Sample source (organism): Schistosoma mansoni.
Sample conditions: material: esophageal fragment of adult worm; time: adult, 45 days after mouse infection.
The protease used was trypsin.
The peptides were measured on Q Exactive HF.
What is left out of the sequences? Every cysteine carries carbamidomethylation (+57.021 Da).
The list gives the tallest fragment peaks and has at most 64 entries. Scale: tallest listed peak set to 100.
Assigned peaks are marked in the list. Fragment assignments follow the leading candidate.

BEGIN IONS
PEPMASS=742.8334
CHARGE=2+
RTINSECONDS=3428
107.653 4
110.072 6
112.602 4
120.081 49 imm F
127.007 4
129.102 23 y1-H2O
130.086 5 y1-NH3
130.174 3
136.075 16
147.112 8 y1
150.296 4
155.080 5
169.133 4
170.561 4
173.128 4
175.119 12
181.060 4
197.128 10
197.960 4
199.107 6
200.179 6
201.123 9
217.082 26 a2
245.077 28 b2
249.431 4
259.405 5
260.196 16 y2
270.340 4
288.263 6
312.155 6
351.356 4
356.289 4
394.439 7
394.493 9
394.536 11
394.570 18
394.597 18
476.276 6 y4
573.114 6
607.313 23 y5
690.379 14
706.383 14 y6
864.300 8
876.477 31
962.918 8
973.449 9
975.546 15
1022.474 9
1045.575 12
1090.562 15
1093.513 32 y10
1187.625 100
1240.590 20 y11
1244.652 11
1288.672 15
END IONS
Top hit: DEFGDNTVMTDLK (0.99)
Modifications: none
Formula: C62H97N15O25S
Calculated monoisotopic mass: 1483.6501 Da
Share of listed intensity explained: 35%
Backbone bonds with an ion: 7 of 12
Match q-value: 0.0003
Source protein: phospholipase A2 (A0A5K4FAR8)
Position in protein: 816-828
Observed mass: 1483.652 Da